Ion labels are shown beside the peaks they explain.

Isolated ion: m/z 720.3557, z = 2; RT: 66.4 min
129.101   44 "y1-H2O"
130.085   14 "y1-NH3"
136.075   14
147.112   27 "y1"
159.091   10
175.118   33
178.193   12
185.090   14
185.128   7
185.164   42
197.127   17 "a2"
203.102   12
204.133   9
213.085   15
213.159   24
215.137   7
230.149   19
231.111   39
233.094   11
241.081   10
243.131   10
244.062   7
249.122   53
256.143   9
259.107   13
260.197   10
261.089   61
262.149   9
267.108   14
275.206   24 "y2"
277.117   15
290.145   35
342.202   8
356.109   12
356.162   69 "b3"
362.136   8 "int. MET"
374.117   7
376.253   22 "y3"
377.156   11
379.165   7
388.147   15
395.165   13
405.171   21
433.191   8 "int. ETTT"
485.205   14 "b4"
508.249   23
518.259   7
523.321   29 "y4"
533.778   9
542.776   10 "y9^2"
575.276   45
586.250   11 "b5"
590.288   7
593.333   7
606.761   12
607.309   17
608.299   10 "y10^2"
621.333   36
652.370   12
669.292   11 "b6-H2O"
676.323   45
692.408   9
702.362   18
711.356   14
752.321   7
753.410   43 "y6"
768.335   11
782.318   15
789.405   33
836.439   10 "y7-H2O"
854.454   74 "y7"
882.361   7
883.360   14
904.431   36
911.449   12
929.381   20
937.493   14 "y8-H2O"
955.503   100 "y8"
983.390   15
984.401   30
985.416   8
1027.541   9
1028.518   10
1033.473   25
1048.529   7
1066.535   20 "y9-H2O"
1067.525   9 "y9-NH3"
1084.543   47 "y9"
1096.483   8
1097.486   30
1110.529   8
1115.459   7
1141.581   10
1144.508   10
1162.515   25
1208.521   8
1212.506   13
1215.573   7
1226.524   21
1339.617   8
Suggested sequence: [-17.0265]-QLMETTTEFTKK (0.99)
Formula: C63H102N14O22S | Precursor mass error: -3.1 ppm | Explained intensity: 33% | Backbone bonds with an ion: 9 of 11 | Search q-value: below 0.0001 | From protein: Coiled-coil domain-containing protein 90B, mitochondrial (CCDC90B, Q9GZT6) | Protein positions: 187-198 | Measured neutral mass: 1438.697 Da | Stretches of unproven order: Q1-L2, T7-E8
Looks chimeric with: EFEEDLTGIDDR, charge 2, m/z 719.82; its peaks: y1 at 175.118, b2 at 277.117, y2 at 290.145, y3 at 405.171, y5 at 575.276, y6 at 676.323, y7 at 789.405, y8 at 904.431, y9 at 1033.473, y10 at 1162.515

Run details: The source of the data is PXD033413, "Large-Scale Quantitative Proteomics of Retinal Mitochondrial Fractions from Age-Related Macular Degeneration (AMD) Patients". Sampled organism(s): Homo sapiens. Experimental condition: material: retinal pigment epithelium, organelle-enriched fraction; clinical group: early AMD (Minnesota Grading System stage 2). Enzyme used for proteolysis: trypsin. The data come from Orbitrap Fusion Lumos.